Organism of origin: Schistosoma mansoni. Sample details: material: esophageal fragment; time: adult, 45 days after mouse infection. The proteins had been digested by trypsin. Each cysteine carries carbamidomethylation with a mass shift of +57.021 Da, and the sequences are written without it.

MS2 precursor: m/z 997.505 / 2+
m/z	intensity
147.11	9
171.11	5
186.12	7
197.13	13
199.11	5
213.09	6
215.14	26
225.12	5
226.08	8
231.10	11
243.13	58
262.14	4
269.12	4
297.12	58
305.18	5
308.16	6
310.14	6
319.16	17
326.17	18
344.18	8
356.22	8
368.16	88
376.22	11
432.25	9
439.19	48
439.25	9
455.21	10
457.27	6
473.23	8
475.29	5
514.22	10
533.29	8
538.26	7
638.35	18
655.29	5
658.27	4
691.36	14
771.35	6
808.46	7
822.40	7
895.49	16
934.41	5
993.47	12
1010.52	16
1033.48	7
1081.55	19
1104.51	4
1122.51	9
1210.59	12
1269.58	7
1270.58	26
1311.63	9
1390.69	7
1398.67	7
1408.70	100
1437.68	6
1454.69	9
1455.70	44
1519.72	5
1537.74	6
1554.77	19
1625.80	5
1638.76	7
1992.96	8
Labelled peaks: {"y(1) +K": 147.11, "y(3) +SA": 305.18, "y(4) +A": 376.22, "y(5) +V": 475.29, "y(6) +Y": 638.35, "y(8) +GI": 808.46, "y(9) +S": 895.49, "y(10) +D": 1010.52, "y(11) +A": 1081.55, "y(12) +E": 1210.59, "y(14) +PT": 1408.70, "y(15) +E": 1537.74, "b(2) +LE": 243.13, "b(3) +I": 356.22, "b(4) +T": 457.27, "b(14)": 1519.72, "y(14)-H2O": 1390.69, "b(2)-H2O": 225.12, "b(4)-H2O": 439.25, "a(2)": 215.14, "internal EIT-H2O": 326.17, "internal EIT": 344.18, "internal EITE": 473.23, "internal PTEAD": 514.22}
Shortlist: {"LEITEPTEADSGIYVASAK": "99%"}
Elemental formula: C87H140N20O33; Calculated monoisotopic mass: 1992.9892 Da; Cleavages seen: 14 of 18; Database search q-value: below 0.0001